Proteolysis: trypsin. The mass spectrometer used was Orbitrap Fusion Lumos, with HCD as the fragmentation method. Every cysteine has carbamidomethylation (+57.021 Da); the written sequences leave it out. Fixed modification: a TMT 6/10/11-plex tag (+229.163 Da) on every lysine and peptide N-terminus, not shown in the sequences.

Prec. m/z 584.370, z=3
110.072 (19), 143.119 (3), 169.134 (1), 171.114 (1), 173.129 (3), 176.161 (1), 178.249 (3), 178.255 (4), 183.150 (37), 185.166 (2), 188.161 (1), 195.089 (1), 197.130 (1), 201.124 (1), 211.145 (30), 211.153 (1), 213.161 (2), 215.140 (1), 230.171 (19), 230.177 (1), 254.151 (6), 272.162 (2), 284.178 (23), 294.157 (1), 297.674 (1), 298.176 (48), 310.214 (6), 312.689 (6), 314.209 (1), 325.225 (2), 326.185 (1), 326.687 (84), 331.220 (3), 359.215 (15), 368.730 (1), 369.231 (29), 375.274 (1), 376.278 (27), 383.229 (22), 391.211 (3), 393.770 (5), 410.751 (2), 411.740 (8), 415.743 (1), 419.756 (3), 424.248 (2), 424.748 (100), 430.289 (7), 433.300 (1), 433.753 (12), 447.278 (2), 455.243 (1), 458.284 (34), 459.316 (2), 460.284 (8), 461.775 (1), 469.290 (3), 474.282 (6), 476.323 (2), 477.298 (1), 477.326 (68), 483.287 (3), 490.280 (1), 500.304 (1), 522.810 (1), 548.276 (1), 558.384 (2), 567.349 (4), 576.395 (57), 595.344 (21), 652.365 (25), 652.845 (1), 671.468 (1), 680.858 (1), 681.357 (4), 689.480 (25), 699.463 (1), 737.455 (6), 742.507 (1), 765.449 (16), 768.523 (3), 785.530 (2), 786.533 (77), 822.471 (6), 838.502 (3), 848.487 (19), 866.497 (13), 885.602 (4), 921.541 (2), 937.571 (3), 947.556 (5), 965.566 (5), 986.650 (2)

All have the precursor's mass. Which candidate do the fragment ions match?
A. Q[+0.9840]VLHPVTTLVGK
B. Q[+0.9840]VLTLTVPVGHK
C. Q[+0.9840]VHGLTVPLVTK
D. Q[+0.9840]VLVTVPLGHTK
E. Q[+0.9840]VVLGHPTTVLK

C, Q[+0.9840]VHGLTVPLVTK. Counting the matched b and y ions gives 4 for A, 3 for B, 20 for C, 4 for D and 4 for E.

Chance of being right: 0.99
Marked peaks: 376.28: y1 | 477.33: y2 | 576.40: y3 | 689.48: y4 | 786.53: y5 | 393.77: y5++ | 885.60: y6 | 986.65: y7 | 359.22: b1 | 458.28: b2 | 595.34: b3 | 298.18: b3++ | 652.37: b4 | 326.69: b4++ | 765.45: b5 | 383.23: b5++ | 866.50: b6 | 433.75: b6++ | 965.57: b7 | 483.29: b7++ | 459.32: y2-H2O | 558.38: y3-H2O | 671.47: y4-H2O | 768.52: y5-H2O | 848.49: b6-H2O | 424.75: b6-H2O++ | 947.56: b7-H2O | 474.28: b7-H2O++ | 522.81: b8-H2O++ | 331.22: a1 | 430.29: a2 | 567.35: a3 | 737.46: a5 | 838.50: a6 | 937.57: a7 | 143.12: internal GL-CO | 169.13: internal VP-CO | 171.11: internal GL | 173.13: internal TV-CO | 183.15: internal PL-CO | 185.17: internal LV-CO | 195.09: internal HG | 197.13: internal VP | 201.12: internal TV | 211.15: internal PL | 213.16: internal LV | 215.14: internal LT | 254.15: internal GLT-H2O | 272.16: internal GLT | 294.16: internal VHG | 310.21: internal VPL | 314.21: internal LTV | 110.07: imm(H) | 230.17: intact tag